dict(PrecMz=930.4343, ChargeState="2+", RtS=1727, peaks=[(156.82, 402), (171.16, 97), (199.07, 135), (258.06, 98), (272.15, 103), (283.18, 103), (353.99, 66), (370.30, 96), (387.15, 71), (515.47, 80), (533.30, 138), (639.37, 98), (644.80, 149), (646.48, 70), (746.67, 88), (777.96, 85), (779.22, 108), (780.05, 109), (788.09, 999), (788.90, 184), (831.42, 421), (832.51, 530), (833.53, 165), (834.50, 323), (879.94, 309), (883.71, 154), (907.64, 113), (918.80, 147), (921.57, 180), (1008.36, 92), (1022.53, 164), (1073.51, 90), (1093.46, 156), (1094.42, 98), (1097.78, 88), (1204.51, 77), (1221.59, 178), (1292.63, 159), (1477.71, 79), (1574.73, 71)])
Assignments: y4 533.30; y5 646.48; y8 907.64; y9 1022.53; y10 1093.46; y11 1221.59; y12 1292.63; y14 1477.71; y15 1574.73; y15(2+) 788.09; y16(2+) 831.42; y17(2+) 879.94; b2 199.07; b7 639.37; y3-NH3 387.15; y4-H2O 515.47; y11-NH3 1204.51; a2 171.16; a3 or y2-H2O 258.06; precursor-H2O(2+) 921.57; y10+i 1094.42
Top candidate: TPSPGQAQADSSSLEQEK
Est. probability: 0.99
Mods: none
Chemical formula: C75H122N22O33
Calculated mass: 1858.8545 Da
Precursor error: -0.2 ppm
Share of listed intensity explained: 55%
Bonds covered: 11 of 17
Organism: Mus musculus
Precursor neutral mass: 1858.854 Da
Termini: one end was not made by the enzyme

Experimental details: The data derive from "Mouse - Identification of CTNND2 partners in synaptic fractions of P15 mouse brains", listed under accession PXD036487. Species: Mus musculus. Conditions of this sample: strain: Swiss; material: brain synaptic membrane fraction; time: postnatal day 15. Cleavage enzyme: trypsin. The instrument was Orbitrap Fusion, and the fragmentation method was HCD. Fragments were measured at unit resolution, so match them within 0.5 m/z.